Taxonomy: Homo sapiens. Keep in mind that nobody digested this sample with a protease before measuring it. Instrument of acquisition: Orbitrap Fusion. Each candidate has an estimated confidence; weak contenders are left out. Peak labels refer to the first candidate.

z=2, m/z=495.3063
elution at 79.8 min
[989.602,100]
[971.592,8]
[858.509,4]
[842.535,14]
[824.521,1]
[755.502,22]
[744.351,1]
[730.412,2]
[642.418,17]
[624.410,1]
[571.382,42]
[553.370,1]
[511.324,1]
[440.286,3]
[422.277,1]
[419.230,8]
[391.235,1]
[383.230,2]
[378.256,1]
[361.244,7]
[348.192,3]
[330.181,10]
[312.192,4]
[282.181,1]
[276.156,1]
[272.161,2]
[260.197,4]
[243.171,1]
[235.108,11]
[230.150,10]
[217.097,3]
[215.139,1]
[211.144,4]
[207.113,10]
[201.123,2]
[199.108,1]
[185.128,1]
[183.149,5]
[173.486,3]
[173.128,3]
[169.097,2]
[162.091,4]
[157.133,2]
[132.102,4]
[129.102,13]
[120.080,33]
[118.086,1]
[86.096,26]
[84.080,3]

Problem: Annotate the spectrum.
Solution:
| m/z | ion |
|---|---|
| 132.102 | y1 |
| 260.197 | y2 |
| 361.244 | y3 |
| 571.382 | y5 |
| 642.418 | y6 |
| 755.502 | y7 |
| 378.256 | y7^2 |
| 842.535 | y8 |
| 235.108 | b2 |
| 348.192 | b3 |
| 419.230 | b4 |
| 730.412 | b7 |
| 858.509 | b8 |
| 243.171 | y2-17 |
| 553.370 | y5-18 |
| 624.410 | y6-18 |
| 824.521 | y8-18 |
| 217.097 | b2-18 |
| 330.181 | b3-18 |
| 207.113 | a2 |
| 391.235 | a4 |
| 989.602 | p |
| 157.133 | internal LA-28 |
| 169.097 | internal AP |
| 173.128 | internal SL-28 |
| 183.149 | internal PI-28 |
| 185.128 | internal LA |
| 201.123 | internal SL |
| 211.144 | internal PI |
| 215.139 | internal IT |
| 230.150 | internal TK |
| 272.161 | internal SLA |
| 282.181 | internal LAP |
| 312.192 | internal PIT |
| 383.230 | internal APIT |
| 440.286 | internal PITK |
| 84.080 | imm. K-17 |
| 86.096 | imm. L/I |
| 120.080 | imm. F |

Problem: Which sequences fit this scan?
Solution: FSLAPITKL
Estimated probability: 0.99

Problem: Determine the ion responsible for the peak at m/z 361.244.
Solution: That's y3 at m/z 361.244, in other words the last 3 residues (TKL), charge 1+.

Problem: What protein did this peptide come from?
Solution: Meiosis regulator and mRNA stability factor 1 (MARF1, Q9Y4F3), residues 1734 to 1742.

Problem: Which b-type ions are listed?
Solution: b2, b3, b4, b7 and b8.

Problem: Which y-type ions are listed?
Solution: y1, y2, y3, y5, y6, y7 and y8.